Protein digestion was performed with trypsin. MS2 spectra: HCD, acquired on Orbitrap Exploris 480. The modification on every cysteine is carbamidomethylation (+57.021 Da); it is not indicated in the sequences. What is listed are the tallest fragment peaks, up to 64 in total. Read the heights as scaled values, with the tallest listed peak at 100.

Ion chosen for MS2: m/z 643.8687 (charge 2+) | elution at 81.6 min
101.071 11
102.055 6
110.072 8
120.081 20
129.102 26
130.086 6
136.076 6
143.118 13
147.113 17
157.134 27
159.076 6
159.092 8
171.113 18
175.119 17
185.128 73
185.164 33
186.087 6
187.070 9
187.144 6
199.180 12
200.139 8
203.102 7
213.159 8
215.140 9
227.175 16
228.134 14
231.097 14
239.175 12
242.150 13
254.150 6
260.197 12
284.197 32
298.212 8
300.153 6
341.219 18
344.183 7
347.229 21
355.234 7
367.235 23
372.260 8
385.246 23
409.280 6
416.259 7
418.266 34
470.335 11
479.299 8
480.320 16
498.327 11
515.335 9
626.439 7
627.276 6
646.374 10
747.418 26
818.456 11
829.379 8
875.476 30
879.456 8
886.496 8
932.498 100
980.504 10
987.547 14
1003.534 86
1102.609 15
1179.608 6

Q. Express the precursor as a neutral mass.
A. With 1.00728 as the proton mass, (m/z − 1.00728) × 2 = 1285.723 Da.

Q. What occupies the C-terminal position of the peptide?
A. R = arginine.

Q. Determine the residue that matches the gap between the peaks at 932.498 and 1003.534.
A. The spacing comes out at 71.036. That corresponds to alanine (A), residue mass 71.037.

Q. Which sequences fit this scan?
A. LAVAGGATMVQLR (prob. 99%)

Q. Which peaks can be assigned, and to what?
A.
101.071: imm Q
143.118: internal-AV-CO
157.134: a(2)
171.113: internal-AV
175.119: y(1)
185.128: b(2)
186.087: internal-AGG
200.139: internal-VQ-CO
228.134: internal-VQ
242.150: internal-QL
284.197: b(3)
355.234: b(4)
416.259: y(3)
515.335: y(4)
646.374: y(5)
747.418: y(6)
818.456: y(7)
875.476: y(8)
932.498: y(9)
1003.534: y(10)
1102.609: y(11)
Likely interfering peptide: VIQDFM[+15.9949]AQTGDVEFGKK (3+), giving y(1) 147.113, b(2) 213.159, b(3) 341.219, y(4) 479.299, y(8) 879.456, y(9) 980.504, y(11) 1179.608